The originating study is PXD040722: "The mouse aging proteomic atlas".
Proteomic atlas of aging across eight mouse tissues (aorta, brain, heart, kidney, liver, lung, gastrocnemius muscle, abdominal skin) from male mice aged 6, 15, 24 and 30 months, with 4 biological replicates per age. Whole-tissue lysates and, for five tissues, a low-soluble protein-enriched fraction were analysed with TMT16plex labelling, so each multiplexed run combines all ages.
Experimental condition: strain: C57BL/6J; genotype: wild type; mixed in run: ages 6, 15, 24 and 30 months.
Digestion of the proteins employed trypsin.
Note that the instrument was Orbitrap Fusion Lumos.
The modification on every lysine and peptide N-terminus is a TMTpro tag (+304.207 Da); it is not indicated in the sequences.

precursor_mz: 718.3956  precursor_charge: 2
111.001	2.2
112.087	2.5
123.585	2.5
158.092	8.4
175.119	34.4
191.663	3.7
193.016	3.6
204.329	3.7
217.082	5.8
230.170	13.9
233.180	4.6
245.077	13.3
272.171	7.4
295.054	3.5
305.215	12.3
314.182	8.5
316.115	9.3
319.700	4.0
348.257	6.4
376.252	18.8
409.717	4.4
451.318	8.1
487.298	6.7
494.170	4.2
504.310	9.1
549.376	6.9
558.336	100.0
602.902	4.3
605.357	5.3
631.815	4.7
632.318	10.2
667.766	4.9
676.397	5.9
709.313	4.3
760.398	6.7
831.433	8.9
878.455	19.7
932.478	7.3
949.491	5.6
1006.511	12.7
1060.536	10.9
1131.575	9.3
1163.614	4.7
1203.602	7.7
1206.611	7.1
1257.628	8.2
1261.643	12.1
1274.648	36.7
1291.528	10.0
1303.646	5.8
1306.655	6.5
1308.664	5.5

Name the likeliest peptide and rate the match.
AQTASDAGVGVR [secure]

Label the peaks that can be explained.
  175.119 y1
  487.298 y5
  558.336 y6
  760.398 y8
  831.433 y9
  932.478 y10
  1060.536 y11
  376.252 b1
  504.310 b2
  605.357 b3
  676.397 b4
  878.455 b6
  949.491 b7
  1006.511 b8
  158.092 y1-NH3
  314.182 y3-NH3
  348.257 a1
  112.087 immonium R-NH3
  305.215 tag ion

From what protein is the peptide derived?
Endoribonuclease Dicer (Dicer1, Q8R418), residues 1072 to 1083.

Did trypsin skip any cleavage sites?
No, none.

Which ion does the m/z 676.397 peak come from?
The peak at m/z 676.397 is the ion b4, which here means the first 4 residues (AQTA), charge 1+.